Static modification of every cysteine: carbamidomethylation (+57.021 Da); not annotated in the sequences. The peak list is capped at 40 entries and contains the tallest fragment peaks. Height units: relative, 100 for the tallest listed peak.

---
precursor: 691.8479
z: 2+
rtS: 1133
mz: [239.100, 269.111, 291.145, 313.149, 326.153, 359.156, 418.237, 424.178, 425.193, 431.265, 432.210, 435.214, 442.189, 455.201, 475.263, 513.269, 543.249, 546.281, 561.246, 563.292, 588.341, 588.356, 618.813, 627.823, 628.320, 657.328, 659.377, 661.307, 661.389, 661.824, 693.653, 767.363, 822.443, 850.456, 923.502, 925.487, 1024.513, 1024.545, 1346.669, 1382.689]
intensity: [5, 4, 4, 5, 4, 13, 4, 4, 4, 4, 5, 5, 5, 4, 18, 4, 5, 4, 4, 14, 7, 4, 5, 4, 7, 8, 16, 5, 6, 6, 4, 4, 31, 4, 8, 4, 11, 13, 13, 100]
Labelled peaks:
- y3, 418.237
- y4, 475.263
- y5, 588.341
- y6, 659.377
- y7, 822.443
- y8, 923.502
- y9, 1024.545
- y10++, 563.292
- y11++, 627.823
- b4, 359.156
- b6, 561.246
- y11-H2O++, 618.813
- b5-H2O, 442.189
- b6-H2O, 543.249
- p, 1382.689
Rank 1: AGETTTYALGKDR, confident, 99%
PTMs: none | Calculated monoisotopic mass: 1381.6838 Da | Share of listed intensity explained: 65% | Bond coverage: 9 of 12 | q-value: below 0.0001 | Protein: Pirin-like protein CC_1473 (CC_1473, P58113) | Residues: 172-184 | Protein's organism: Caulobacter vibrioides | Precursor neutral mass: 1381.681 Da

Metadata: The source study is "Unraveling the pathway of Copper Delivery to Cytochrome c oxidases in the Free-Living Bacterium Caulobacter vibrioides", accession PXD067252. Species sampled: Caulobacter vibrioides NA1000. Protease: trypsin. Spectrometer: timsTOF Pro.